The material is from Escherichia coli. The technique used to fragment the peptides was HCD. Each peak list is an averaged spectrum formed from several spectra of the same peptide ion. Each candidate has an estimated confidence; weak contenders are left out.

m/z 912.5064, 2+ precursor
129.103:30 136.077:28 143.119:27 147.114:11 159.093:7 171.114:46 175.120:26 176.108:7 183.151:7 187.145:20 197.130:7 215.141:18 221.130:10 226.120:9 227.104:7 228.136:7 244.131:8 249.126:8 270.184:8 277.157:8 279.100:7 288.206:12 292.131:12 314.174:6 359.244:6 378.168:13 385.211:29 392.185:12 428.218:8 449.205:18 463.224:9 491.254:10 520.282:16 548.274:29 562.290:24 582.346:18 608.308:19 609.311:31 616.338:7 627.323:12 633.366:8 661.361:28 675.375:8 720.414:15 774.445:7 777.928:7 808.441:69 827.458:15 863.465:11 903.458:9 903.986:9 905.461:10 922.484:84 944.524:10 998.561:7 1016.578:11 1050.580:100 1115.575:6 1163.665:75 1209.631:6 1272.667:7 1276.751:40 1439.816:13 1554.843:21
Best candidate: AVVDYLIKNPEFFIR, very high
Mods: none
Calculated mass: 1822.9982 Da
Share of listed intensity explained: 69%
Species: Escherichia coli
Matched peaks: 1050.58 y8, 922.48 y7, 1163.67 y9, 808.44 y6, 171.11 b2, 1276.75 y10, 385.21 b4, 548.27 b5, 661.36 b6, 136.08 imm. Y, 143.12 a2, 175.12 y1, 1554.84 y12, 582.35 y4, 520.28 a5, 720.41 y11++, 827.46 y13++, 378.17 int VDY, 1439.82 y11, 392.19 int DYL, 288.21 y2, 1016.58 b9, 905.46 y7-NH3, 491.25 int VDYL, 270.18 b3, 277.16 int YL, 633.37 a6, 279.10 int DY, 777.93 y12++, 774.45 b7, 227.10 int PE, 314.17 int VVD